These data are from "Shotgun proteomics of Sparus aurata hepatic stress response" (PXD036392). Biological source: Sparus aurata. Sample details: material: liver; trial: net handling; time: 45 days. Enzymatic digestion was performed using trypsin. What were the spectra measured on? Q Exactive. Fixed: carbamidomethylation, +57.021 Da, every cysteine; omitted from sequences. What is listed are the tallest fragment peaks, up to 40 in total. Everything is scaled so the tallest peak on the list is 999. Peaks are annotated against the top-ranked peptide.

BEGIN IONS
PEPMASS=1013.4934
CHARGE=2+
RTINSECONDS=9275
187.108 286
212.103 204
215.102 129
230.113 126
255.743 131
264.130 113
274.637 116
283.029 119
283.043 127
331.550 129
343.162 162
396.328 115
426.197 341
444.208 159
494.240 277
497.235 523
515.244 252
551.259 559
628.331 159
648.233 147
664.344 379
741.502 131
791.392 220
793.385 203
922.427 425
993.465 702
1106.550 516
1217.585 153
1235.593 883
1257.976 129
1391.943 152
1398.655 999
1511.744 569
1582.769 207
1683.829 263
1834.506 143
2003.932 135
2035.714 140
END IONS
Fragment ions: 494.240 (y4+) | 551.259 (y5+) | 664.344 (y6+) | 793.385 (y7+) | 922.427 (y8+) | 993.465 (y9+) | 497.235 (y9++) | 1106.550 (y10+) | 1235.593 (y11+) | 1398.655 (y12+) | 1511.744 (y13+) | 1582.769 (y14+) | 1683.829 (y15+) | 215.102 (b2+) | 343.162 (b3+) | 444.208 (b4+) | 515.244 (b5+) | 628.331 (b6+) | 791.392 (b7+) | 1217.585 (y11-H2O+) | 426.197 (b4-H2O+) | 187.108 (a2+) | 212.103 (internal QT-H2O) | 230.113 (internal QT)
Top candidate: DVQTALYEIAEELGSMTR, very high
Modified residues: none
Error: -0.1 ppm
Share of listed intensity explained: 83%
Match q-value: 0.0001
Protein match: NADPH--cytochrome P450 reductase (POR, A0A671WTI9)
Position in protein: 683-700